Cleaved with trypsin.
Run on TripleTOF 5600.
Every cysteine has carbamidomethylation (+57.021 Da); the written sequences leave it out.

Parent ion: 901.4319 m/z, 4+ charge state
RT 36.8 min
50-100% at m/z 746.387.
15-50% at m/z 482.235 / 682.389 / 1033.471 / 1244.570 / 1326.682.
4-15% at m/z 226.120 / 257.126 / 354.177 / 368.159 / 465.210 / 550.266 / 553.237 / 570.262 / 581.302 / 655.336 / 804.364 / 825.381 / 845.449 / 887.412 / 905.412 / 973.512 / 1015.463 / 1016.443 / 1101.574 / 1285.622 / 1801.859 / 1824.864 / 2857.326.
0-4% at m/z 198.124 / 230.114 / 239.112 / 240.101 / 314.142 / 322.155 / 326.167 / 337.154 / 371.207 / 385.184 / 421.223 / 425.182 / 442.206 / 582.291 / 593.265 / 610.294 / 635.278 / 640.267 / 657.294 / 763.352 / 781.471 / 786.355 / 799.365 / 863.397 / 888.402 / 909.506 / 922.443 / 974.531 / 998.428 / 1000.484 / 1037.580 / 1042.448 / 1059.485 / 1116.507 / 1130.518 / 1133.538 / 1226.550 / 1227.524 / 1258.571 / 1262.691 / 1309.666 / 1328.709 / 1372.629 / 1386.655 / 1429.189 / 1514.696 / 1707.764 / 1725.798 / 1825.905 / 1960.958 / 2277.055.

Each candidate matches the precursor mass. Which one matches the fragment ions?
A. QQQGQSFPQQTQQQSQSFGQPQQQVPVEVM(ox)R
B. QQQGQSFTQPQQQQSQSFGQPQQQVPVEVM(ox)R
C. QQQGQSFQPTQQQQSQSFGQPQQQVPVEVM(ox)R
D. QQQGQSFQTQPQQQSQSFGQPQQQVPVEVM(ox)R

Candidate B. b and y ions matched to peaks: 20 for A, 24 for B, 21 for C and 22 for D.

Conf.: 99%
Marked peaks:
internal QP-CO	198.124
internal QP	226.120
internal TQ	230.114
b2-H2O	239.112
b2-NH3	240.101
b2	257.126
y2	322.155
internal QPQ	354.177
b3-NH3	368.159
b3	385.184
y3	421.223
b4-NH3	425.182
b4	442.206
internal QPQQ	482.235
y4	550.266
b5-NH3	553.237
b5	570.262
internal PQQQV	581.302
internal PQQQQ	610.294
b6-NH3	640.267
y11-NH3++	655.336
b6	657.294
y6-CH4SO	682.389
y6	746.387
b7-H2O	786.355
b7	804.364
y7	845.449
b8-H2O	887.412
b8	905.412
y8	973.512
b9-H2O	1015.463
b9-NH3	1016.443
b9	1033.471
y9-CH4SO	1037.580
y9	1101.574
b10	1130.518
b11	1258.571
y11-CH4SO	1262.691
y22++	1285.622
y11-NH3	1309.666
y11	1326.682
b12	1386.655
b13	1514.696
parent++	1801.859
y17	1960.958
b20	2277.055
b25	2857.326